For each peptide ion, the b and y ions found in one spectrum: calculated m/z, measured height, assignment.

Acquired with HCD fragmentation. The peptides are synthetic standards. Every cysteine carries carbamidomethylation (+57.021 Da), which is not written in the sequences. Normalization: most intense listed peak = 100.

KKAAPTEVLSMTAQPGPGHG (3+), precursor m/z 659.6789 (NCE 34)
129.102 63 "b2++"
200.139 2 "b4++"
213.098 13 "y2"
257.197 4 "b2"
261.127 10 "y6++"
328.234 2 "b3"
363.711 8 "b7++"
367.172 24 "y4"
399.271 7 "b4"
413.245 10 "b8++"
424.194 21 "y5"
469.787 2 "b9++"
513.303 4 "b10++"
521.247 100 "y6"
629.347 4 "b12++"
649.305 4 "y7"
664.866 2 "b13++"
720.342 7 "y8"
726.414 13 "b7"
728.895 2 "b14++"
741.356 2 "y15++"
821.390 10 "y9"
825.483 15 "b8"
924.967 31 "y19++"
938.567 3 "b9"
952.431 5 "y10"
1025.599 4 "b10"
1039.463 8 "y11"
1152.547 3 "y12"
1156.639 2 "b11"

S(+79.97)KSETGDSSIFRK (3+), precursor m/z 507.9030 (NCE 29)
147.113 11 "y1"
225.645 6 "y3++"
282.187 17 "y4++"
303.214 7 "y2"
325.703 22 "y5++"
369.219 62 "y6++"
426.732 5 "y7++"
450.282 100 "y3"
455.243 10 "y8++"
505.767 25 "y9++"
563.366 52 "y4"
570.288 21 "y10++"
613.804 93 "y11++"
650.398 44 "y5"
688.298 18 "b12++"
737.430 30 "y6"
785.271 5 "b7"
852.457 8 "y7"
909.479 14 "y8"
1010.527 10 "y9"

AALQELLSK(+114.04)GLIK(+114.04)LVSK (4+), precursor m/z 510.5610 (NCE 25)
143.081 36 "b2"
147.113 16 "y1"
234.145 30 "y2"
333.213 14 "y3"
401.263 13 "y6++"
446.297 28 "y4"
471.964 12 "y11+++"
486.316 14 "y8++"
513.267 36 "b5"
595.359 51 "y14+++"
607.385 14 "y9++"
626.351 45 "b6"
633.054 100 "y15+++"
650.901 94 "y10++"
656.733 37 "y16+++"
688.435 34 "y5"
707.443 87 "y11++"
763.985 24 "y12++"
828.506 49 "y13++"
971.625 14 "y8"

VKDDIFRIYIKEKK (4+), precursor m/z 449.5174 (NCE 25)
147.113 8 "y1"
228.171 4 "b2"
266.676 1 "y4++"
275.208 7 "y2"
343.198 2 "b3"
404.250 5 "y3"
437.743 2 "b7++"
446.615 24 "y10+++"
458.225 7 "b4"
484.957 5 "y11+++"
494.285 4 "b8++"
507.621 2 "b12+++"
523.300 88 "y12+++"
532.345 7 "y4"
539.343 1 "y8++"
550.319 17 "b13+++"
565.998 100 "y13+++"
575.816 10 "b9++"
612.877 7 "y9++"
632.358 5 "b10++"
645.429 2 "y5"
669.419 6 "y10++"
696.406 5 "b11++"
726.932 3 "y11++"
784.446 8 "y12++"